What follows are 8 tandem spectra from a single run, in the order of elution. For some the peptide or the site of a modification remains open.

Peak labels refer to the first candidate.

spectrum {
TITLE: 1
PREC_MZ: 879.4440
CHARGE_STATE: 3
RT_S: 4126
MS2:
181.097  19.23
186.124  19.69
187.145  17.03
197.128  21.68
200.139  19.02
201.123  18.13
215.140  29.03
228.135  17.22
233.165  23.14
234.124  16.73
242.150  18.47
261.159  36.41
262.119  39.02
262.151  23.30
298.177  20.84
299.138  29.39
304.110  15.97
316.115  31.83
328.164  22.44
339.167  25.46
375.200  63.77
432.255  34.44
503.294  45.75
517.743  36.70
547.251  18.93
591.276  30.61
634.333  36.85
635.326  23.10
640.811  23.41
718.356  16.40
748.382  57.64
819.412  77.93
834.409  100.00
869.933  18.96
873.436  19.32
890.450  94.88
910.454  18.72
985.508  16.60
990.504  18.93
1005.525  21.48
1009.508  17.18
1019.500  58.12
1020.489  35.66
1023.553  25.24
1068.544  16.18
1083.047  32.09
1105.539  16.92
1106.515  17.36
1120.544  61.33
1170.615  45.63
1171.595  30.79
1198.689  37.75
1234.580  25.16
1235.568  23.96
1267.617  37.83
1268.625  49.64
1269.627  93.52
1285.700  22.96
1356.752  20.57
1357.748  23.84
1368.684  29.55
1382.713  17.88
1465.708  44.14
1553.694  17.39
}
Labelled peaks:
mz,ion
242.15,int AGI
262.15,y(2)+
298.18,int PVT
299.14,a(2)+
432.26,y(4)+
503.29,y(5)+
634.33,y(6)+
748.38,y(7)+
819.41,y(8)+
873.44,b(15)++
890.45,y(9)+
1005.53,b(9)-H2O+
1019.50,y(10)+
1023.55,b(9)+
1120.54,y(11)+
1170.62,b(10)+
1267.62,y(12)+
1268.63,y(12)+ isotope
1368.68,y(13)+
1465.71,y(14)+
Interpretation: YYGKPVTITFPTFTEAANMAGISR isolated at M+1
Confidence: very high
Calculated mass: 2634.3152 Da; Share of listed intensity explained: 41%

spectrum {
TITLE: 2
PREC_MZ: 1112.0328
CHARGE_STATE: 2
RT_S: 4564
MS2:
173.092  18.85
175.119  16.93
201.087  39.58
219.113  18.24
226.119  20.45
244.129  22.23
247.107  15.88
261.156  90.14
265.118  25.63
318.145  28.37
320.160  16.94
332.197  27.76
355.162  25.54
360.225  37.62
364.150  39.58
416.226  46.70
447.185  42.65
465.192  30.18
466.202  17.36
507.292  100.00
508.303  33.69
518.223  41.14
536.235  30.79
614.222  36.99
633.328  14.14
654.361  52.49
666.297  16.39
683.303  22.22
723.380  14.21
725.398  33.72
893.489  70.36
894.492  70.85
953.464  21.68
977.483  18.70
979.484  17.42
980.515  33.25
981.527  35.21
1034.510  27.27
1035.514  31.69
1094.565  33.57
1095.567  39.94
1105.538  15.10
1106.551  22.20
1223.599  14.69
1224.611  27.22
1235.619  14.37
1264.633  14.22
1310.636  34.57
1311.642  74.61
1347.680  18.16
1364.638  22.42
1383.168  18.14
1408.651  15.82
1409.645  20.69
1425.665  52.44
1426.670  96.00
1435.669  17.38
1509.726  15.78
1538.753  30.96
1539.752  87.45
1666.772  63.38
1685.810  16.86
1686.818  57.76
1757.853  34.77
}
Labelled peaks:
mz,ion
173.09,a(2)+
201.09,b(2)+
219.11,int AF
244.13,y(2)-NH3+
247.11,int YT-H2O
261.16,y(2)+
265.12,int YT
320.16,int TAF
332.20,int AFL
360.23,y(3)+
364.15,b(3)+
447.19,b(4)-H2O+
507.29,y(4)+
518.22,b(5)-H2O+
536.24,b(5)+
654.36,y(5)+
683.30,b(6)+
725.40,y(6)+
893.49,y(8)+
894.49,y(8)+ isotope
980.52,y(9)+
981.53,y(9)+ isotope
1094.57,y(10)+
1095.57,y(10)+ isotope
1223.60,y(11)+
1224.61,y(11)+ isotope
1310.64,y(12)+
1311.64,y(12)+ isotope
1408.65,y(13)-NH3+
1409.65,y(13)-NH3+ isotope
1425.67,y(13)+
1426.67,y(13)+ isotope
1538.75,y(14)+
1539.75,y(14)+ isotope
1685.81,y(15)+
1686.82,y(15)+ isotope
Interpretation: AEYTAFLDSENSPAAFFVNK isolated at M+2
Confidence: very high
Calculated mass: 2220.0375 Da; Share of listed intensity explained: 69%

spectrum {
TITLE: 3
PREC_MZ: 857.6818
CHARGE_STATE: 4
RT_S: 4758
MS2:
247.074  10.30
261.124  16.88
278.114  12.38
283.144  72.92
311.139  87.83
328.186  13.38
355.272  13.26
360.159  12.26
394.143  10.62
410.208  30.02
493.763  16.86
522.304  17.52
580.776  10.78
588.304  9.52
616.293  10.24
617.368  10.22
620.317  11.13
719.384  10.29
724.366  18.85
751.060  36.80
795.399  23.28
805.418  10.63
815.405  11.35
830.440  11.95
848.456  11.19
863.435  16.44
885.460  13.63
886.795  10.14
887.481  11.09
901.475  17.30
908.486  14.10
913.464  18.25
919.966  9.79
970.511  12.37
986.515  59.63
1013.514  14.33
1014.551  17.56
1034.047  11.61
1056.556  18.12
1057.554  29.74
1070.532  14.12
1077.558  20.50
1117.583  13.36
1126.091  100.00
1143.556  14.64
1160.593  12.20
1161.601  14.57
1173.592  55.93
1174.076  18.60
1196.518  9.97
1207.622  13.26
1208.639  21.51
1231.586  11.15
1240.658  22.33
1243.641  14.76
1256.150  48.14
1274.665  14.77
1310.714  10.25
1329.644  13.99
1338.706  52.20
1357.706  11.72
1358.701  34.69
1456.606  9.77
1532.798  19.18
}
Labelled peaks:
mz,ion
247.07,int DM
261.12,int PY
283.14,a(2)+
311.14,b(2)+
328.19,int VLD
360.16,int LDM
394.14,int DMF
410.21,b(3)+
522.30,y(4)+
620.32,b(5)-H2O+
724.37,y(6)+
751.06,y(22)+++
795.40,y(7)+
805.42,y(23)+++
886.80,y(25)+++
908.49,y(8)+
1034.05,y(20)++
1077.56,y(21)++
1117.58,y(22)-NH3++
1126.09,y(22)++
1207.62,y(23)++
1256.15,y(24)++
1338.71,y(12)+
1532.80,y(14)+
Interpretation: FYVLDMFPYPSGAGLHVGHPLGYIASDIYAR isolated at M+1
Confidence: high
Calculated mass: 3425.6907 Da; Share of listed intensity explained: 50%

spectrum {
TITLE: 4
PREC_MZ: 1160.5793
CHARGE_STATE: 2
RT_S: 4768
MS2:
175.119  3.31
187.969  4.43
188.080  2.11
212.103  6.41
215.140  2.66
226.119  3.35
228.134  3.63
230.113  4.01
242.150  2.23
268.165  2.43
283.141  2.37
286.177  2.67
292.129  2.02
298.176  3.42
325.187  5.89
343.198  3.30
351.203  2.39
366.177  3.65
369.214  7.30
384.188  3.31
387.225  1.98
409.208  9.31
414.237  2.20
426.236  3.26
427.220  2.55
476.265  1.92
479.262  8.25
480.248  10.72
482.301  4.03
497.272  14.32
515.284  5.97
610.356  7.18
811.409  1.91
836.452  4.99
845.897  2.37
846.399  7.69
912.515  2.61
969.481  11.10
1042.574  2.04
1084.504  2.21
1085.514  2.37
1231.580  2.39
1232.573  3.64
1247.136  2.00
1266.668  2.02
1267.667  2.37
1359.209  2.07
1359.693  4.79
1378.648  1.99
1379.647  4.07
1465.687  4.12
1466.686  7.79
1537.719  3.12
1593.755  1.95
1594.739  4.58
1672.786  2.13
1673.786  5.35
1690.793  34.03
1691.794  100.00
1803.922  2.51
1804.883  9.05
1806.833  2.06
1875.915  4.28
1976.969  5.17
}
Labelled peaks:
mz,ion
175.12,y(1)+
212.10,b(2)-H2O+
226.12,int PGA
230.11,b(2)+
268.17,int LPG
286.18,int ITA
292.13,int SFG
325.19,b(3)-H2O+
343.20,b(3)+
387.23,int TITA
426.24,b(4)-H2O+
427.22,b(4)-NH3+
476.27,y(4)+
497.27,b(5)-H2O+
515.28,b(5)+
610.36,b(6)-H2O+
811.41,y(7)+
836.45,b(9)-NH3+
845.90,y(16)++
846.40,y(16)++ isotope
969.48,y(9)+
1084.50,y(10)+
1085.51,y(10)+ isotope
1231.58,y(11)+
1232.57,y(11)+ isotope
1378.65,y(12)+
1379.65,y(12)+ isotope
1465.69,y(13)+
1466.69,y(13)+ isotope
1593.76,y(15)+
1672.79,y(16)-H2O+
1673.79,y(16)-H2O+ isotope
1690.79,y(16)+
1691.79,y(16)+ isotope
Interpretation: QTITALPGASFFDSATSFGMIR isolated at M+2
Confidence: very high
Calculated mass: 2317.1413 Da; Share of listed intensity explained: 69%

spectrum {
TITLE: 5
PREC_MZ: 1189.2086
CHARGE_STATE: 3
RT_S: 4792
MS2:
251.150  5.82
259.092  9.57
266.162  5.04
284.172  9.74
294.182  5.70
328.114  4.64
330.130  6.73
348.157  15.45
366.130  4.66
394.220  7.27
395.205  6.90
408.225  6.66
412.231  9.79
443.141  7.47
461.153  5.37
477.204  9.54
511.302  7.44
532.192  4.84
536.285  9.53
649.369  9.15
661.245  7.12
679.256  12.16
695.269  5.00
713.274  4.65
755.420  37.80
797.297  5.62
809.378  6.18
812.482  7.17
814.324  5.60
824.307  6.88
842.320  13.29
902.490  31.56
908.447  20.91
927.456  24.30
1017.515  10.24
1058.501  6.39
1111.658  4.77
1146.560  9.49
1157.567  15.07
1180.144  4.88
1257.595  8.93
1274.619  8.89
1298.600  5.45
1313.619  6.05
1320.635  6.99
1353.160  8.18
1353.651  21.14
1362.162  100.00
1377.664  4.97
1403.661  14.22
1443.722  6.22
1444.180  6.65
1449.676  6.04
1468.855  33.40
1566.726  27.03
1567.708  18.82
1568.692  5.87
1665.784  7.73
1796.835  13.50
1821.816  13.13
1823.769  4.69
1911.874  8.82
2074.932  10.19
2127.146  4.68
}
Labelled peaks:
mz,ion
259.09,int EE
266.16,y(2)-H2O+
284.17,y(2)+
294.18,int PPV
330.13,int AEE
348.16,b(3)+
366.13,int SDY
394.22,y(3)-H2O+
395.21,y(3)-NH3+
408.23,int PPVN
412.23,y(3)+
461.15,int EESD
477.20,b(4)+
511.30,y(4)+
536.29,int PPVNQ
649.37,int PPVNQL
661.25,b(6)-H2O+
679.26,b(6)+
755.42,y(6)+
814.32,a(7)+
824.31,b(7)-H2O+
842.32,b(7)+
902.49,y(7)+
1017.52,y(8)+
1146.56,y(9)+
1257.60,y(10)-NH3+
1274.62,y(10)+
1313.62,y(21)++
1403.66,y(11)+
1566.73,y(12)+
1665.78,y(13)+
1796.84,y(14)+
1911.87,y(15)+
2074.93,y(16)+
Interpretation: FAEESDYPPVNQLYDMVYEQEDFPFVQHK isolated at M+1
Confidence: very high
Calculated mass: 3563.5868 Da; Share of listed intensity explained: 50%

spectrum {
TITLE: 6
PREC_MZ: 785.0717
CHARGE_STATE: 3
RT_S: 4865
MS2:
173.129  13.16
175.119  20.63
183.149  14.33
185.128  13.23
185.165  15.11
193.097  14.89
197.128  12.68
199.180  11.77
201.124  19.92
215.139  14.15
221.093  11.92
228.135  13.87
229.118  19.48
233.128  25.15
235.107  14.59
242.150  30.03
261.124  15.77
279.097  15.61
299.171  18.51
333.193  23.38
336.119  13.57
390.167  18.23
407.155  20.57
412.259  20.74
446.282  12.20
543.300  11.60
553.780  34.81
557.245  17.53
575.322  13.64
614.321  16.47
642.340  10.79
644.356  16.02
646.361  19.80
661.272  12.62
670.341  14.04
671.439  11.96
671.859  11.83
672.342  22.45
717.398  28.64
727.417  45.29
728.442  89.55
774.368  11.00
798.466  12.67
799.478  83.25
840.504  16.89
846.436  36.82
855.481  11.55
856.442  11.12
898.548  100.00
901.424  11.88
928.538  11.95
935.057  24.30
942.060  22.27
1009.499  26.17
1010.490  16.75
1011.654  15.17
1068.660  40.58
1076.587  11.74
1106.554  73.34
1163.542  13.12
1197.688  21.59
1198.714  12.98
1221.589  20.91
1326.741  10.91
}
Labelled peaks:
mz,ion
242.15,int IAG
299.17,int GLQ
333.19,y(2)+
336.12,int GYD
390.17,int PYE
407.16,int AGYD
412.26,b(4)+
446.28,y(3)+
553.78,y(9)++
575.32,y(4)+
646.36,y(5)+
717.40,y(6)+
727.42,b(7)+
840.50,b(8)+
846.44,y(7)+
1009.50,y(8)+
1106.55,y(9)+
1221.59,y(10)+
Interpretation: IGLQIMAIAGYDPYEAAELWK isolated at M+1
Confidence: very high
Calculated mass: 2351.1872 Da; Share of listed intensity explained: 33%

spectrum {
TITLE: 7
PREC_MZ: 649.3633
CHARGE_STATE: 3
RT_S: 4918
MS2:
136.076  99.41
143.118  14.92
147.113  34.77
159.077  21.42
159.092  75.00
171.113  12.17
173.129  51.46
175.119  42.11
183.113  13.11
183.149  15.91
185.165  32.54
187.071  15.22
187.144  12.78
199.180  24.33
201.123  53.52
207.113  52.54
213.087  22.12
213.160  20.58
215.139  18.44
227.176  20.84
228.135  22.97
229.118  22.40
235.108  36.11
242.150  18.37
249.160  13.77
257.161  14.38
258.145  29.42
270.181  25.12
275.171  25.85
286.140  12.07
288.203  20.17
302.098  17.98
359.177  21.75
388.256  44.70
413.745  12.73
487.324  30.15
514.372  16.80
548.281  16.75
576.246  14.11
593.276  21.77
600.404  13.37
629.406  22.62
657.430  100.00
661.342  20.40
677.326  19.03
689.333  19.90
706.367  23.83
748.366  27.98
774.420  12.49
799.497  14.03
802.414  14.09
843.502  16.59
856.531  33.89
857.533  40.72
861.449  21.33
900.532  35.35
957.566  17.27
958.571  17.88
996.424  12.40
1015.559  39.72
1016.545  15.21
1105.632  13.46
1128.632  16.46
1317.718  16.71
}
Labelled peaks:
mz,ion
173.13,a(2)+
175.12,y(1)+
183.11,b(2)-H2O+
201.12,b(2)+
288.20,y(2)+
514.37,y(4)+
629.41,y(5)+
799.50,y(7)+
856.53,y(8)+
857.53,y(8)+ isotope
957.57,y(9)+
958.57,y(9)+ isotope
Interpretation: TVIGSAVPDFTGGLDLILR isolated at M+2
Confidence: high
Calculated mass: 1943.0728 Da; Share of listed intensity explained: 21%

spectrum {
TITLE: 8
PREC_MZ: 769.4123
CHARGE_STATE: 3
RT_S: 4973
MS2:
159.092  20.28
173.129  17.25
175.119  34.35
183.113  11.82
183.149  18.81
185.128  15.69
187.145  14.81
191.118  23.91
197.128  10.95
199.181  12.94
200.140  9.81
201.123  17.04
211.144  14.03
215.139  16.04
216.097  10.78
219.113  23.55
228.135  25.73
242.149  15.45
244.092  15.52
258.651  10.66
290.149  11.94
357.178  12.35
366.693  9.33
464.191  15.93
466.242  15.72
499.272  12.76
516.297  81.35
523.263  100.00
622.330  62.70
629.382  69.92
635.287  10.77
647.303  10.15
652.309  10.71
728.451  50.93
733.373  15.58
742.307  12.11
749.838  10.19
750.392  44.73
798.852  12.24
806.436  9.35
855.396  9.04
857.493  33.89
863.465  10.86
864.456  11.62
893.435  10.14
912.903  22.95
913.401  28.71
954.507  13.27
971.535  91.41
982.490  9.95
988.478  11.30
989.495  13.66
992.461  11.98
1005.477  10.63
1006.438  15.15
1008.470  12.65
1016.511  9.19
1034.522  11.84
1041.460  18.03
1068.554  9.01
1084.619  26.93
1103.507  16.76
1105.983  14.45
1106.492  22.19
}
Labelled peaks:
mz,ion
175.12,y(1)+
191.12,a(2)+
219.11,b(2)+
258.65,y(4)++
290.15,b(3)+
357.18,int INE
499.27,y(4)-NH3+
516.30,y(4)+
629.38,y(5)+
635.29,b(6)-NH3+
652.31,b(6)+
728.45,y(6)+
857.49,y(7)+
954.51,y(8)-NH3+
971.54,y(8)+
1084.62,y(9)+
1103.51,b(11)-H2O+
Interpretation: AFATNFN(+0.98)GPLSVINEVLPIMR isolated at M+2
Confidence: moderate
Runners-up: AFATNFNGPLSVINEVLPIMR isolated at M+3 - very low

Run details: In terms of species, the sample is from Maribacter sp. MAR_2009_72. Sample conditions: strain: MAR_2009_72 (DSM 29384); material: cells; medium: HaHa_100V with 0.3 g/L casamino acids; treatment: galactose; dose: 2 g/L; time: harvest at OD600 0.25. Proteolysis: trypsin. Instrument = Q Exactive HF; fragmentation = HCD.